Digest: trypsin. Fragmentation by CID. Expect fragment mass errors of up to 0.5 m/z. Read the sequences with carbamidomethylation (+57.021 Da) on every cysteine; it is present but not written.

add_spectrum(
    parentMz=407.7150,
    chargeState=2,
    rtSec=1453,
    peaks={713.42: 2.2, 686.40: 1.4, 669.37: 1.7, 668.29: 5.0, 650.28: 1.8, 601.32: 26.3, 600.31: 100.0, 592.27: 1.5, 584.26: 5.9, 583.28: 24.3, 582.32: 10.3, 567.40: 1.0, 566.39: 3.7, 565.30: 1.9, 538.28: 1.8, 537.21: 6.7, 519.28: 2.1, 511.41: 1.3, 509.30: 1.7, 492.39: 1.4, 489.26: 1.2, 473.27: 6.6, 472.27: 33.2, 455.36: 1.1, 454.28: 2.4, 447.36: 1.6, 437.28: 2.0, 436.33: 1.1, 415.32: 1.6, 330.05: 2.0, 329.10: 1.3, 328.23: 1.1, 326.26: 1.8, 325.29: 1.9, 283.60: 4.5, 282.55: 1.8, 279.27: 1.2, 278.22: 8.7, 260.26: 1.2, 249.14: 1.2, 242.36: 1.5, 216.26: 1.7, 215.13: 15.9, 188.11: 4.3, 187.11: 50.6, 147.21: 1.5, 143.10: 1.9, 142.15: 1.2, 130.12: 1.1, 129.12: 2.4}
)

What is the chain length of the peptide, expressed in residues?
Length: 7 residues.

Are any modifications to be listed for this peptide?
Modifications to report: none.

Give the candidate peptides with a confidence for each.
TLQGHMK
How sure: 99%
Close rivals: none close

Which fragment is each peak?
m/z 600.31: y5+
m/z 187.11: a2+
m/z 472.27: y4+
m/z 601.32: y5+ M+1
m/z 583.28: y5-NH3+
m/z 215.13: b2+
m/z 582.32: y5-H2O+
m/z 278.22: y2+
m/z 537.21: b5+
m/z 473.27: y4+ M+1
m/z 584.26: y5-NH3+ M+1
m/z 668.29: b6+
m/z 454.28: y4-H2O+
m/z 129.12: y1-H2O+
m/z 713.42: y6+
m/z 519.28: b5-H2O+
m/z 538.28: b5+ M+1
m/z 669.37: b6+ M+1

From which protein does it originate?
CheW-like domain-containing protein (B9G79_05105, A0A1Z3N686, Bdellovibrio bacteriovorus), residues 453 to 459.

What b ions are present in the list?
b2, b5 and b6.